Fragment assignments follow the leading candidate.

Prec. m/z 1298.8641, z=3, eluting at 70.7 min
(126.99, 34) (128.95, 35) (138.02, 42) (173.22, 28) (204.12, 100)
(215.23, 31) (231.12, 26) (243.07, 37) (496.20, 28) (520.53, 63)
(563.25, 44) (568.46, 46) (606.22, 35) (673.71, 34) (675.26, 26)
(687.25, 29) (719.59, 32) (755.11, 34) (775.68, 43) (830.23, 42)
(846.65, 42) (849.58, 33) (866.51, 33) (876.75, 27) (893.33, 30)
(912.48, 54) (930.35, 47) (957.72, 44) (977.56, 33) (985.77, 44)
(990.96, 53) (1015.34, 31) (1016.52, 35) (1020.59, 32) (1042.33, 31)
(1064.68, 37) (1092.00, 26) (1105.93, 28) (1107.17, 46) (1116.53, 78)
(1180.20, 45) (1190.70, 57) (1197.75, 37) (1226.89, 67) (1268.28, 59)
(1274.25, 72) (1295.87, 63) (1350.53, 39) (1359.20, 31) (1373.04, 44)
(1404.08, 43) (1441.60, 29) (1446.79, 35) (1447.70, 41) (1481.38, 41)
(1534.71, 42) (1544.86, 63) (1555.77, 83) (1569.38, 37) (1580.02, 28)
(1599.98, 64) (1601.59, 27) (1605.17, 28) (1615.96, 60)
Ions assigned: [(204.12, "y2 +GK"), (606.22, "y6"), (719.59, "y7 +L"), (1555.77, "y27^2"), (930.35, "b18^2"), (496.20, "b5-H2O"), (173.22, "a2"), (1580.02, "b28-H2O^2 or b28-NH3^2")]
Candidates, best first:
#1 SLQNAAAEVKGDAETDEEDDYDDDDDWYLDDATGK [about even]

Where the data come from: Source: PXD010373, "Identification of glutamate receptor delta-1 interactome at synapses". Species: Mus musculus. Enzymatic digestion was performed using trypsin. Instrument = Orbitrap Fusion Lumos; fragmentation = HCD. Fragment masses are of low resolution, good to about 0.5 m/z.